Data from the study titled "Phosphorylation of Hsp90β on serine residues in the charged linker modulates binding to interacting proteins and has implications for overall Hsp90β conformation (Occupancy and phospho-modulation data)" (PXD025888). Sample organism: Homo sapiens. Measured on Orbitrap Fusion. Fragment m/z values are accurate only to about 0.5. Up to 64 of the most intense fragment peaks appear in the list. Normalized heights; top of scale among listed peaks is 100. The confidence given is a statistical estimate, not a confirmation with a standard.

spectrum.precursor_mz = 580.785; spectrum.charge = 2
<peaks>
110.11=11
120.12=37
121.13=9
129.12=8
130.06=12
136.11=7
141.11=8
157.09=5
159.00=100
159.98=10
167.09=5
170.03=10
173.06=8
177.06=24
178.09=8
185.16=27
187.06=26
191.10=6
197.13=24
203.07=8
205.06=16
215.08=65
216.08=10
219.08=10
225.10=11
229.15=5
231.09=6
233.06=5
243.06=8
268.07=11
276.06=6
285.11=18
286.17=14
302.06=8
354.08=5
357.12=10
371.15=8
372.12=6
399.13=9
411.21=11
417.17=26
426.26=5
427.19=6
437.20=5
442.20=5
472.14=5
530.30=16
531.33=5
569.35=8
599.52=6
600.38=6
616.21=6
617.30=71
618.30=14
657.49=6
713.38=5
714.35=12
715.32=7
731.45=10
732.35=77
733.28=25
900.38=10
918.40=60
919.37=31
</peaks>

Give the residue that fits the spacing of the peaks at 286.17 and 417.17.
The spacing comes out at 131.00. That corresponds to methionine (M), residue mass 131.04.

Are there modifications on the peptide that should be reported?
Yes. Modification(s): a heavy SILAC label on R9.

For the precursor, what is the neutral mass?
Applying (m/z − 1.00728) × 2 yields 1159.555 Da.

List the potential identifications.
ELWDSIMTR(+10.01)
How sure: 99%
Other candidates: none found

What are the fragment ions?
imm W (159.00) | y6 (732.35) | y5 (617.30) | a2 (215.08) | y7 (918.40) | y7 isotope (919.37) | y1 (185.16) | y3 (417.17) | y6 isotope (733.28) | y4 (530.30) | y5 isotope (618.30) | y2 (286.17) | y6-18 (714.35) | y2-18 (268.07) | b2-18 (225.10) | b3-18 (411.21) | y7-18 (900.38) | y3-18 (399.13) | b2 (243.06) | y1-18 (167.09) | y4 isotope (531.33)

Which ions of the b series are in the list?
b2.

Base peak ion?
At m/z 159.00: imm W, corresponding to the immonium ion of tryptophan.

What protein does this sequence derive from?
Spliceosome associated factor 3, U4/U6 recycling protein (SART3, Q15020), residues 494 to 502.